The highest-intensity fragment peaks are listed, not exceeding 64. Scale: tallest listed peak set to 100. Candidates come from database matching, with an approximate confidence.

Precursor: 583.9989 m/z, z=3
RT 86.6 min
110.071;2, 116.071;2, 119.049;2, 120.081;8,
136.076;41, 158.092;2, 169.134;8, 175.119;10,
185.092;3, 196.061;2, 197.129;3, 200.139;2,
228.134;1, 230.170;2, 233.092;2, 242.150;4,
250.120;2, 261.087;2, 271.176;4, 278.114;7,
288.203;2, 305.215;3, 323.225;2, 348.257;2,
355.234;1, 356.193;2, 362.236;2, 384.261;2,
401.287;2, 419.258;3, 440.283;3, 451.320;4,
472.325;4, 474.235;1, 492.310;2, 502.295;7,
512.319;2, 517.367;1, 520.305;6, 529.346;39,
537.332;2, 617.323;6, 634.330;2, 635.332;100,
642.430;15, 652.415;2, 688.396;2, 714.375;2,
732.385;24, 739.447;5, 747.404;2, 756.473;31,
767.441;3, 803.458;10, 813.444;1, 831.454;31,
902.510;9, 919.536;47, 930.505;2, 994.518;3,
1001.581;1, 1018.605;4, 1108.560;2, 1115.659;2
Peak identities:
175.119: y1
288.203: y2
401.287: y3
472.325: y4
529.346: y5
642.430: y6
756.473: y7
919.536: y8
1018.605: y9
1115.659: y10
362.236: b1
419.258: b2
520.305: b3
635.332: b4
732.385: b5
831.454: b6
994.518: b7
1108.560: b8
158.092: y1-NH3
271.176: y2-NH3
384.261: y3-NH3
512.319: y5-NH3
739.447: y7-NH3
902.510: y8-NH3
1001.581: y9-NH3
502.295: b3-H2O
617.323: b4-H2O
714.375: b5-H2O
813.444: b6-H2O
492.310: a3
803.458: a6
169.134: int. PV-CO
197.129: int. PV
200.139: int. NI-CO
228.134: int. NI
242.150: int. IGA
250.120: int. YN-CO
278.114: int. YN
355.234: int. IGAL
356.193: int. NIGA
474.235: int. PVYN
136.076: immonium Y
305.215: cleaved tag
Proposed peptide: (+304.21)-GGTDPVYNIGALLR
How sure: 0.99
Other candidates: -
Modifications: a TMTpro tag on the N-terminus
Chemical formula: C72[13C]7H129N19[15N]2O23
Calculated mass: 1748.9746 Da
Error: +0.2 ppm
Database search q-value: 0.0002
Taxon: Rattus norvegicus

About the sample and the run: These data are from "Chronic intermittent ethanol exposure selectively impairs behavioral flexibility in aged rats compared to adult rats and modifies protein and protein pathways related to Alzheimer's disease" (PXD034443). Sample source (organism): Rattus norvegicus. Sample details: material: hippocampus; time: aged (70 weeks old at start); tmt mix: ethanol gavage and water gavage rats; fraction: 8. Digestion of the proteins employed trypsin. Measurements were performed with Q Exactive HF as the instrument.